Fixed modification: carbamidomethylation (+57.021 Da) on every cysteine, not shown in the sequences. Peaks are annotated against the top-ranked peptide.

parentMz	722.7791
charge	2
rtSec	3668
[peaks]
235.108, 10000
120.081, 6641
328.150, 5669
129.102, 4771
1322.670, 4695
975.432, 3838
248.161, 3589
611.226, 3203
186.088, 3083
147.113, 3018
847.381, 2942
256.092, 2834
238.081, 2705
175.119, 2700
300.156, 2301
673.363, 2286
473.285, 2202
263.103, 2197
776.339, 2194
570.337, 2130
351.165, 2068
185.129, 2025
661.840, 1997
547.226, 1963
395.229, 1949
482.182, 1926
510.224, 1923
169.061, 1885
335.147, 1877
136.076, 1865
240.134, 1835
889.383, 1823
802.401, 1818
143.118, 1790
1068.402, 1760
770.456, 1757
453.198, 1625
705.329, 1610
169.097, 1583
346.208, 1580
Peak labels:
* 120.08 = Imm-F
* 175.12 = y(1)
* 235.11 = a(2)
* 263.10 = b(2)
* 335.15 = y(2)
* 482.18 = y(3)
* 547.23 = y(4)-CH4SO
* 611.23 = y(4)
* 889.38 = y(7)-CH4SO
* 1068.40 = y(8)
Peptide: DFNDNDLEM(ox)CR (near certain)
Precursor error: +2.9 ppm | From protein: Uncharacterized protein (D9Q98_009618, A0A9D4TFL4) | Species: Chlorella vulgaris | Neutral mass: 1443.544 Da

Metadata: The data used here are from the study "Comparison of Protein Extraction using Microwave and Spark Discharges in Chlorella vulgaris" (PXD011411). Organism of origin: Chlorella vulgaris. Pellets bead-homogenised in TRIS/NaCl/TCEP buffer with CHAPS rinse; acetone precipitation, TCEP reduction, iodoacetamide alkylation, trypsin digestion, C18 stage-tip desalting; nano-LC reversed-phase C18 245 min gradient on Q Exactive, DDA Top10 HCD, label-free. Sample conditions: material: whole cells; treatment: spark discharge; extract: pellet; time: directly processed. The digesting enzyme was trypsin. The measurements used Q Exactive as the mass spectrometer and HCD for fragmentation.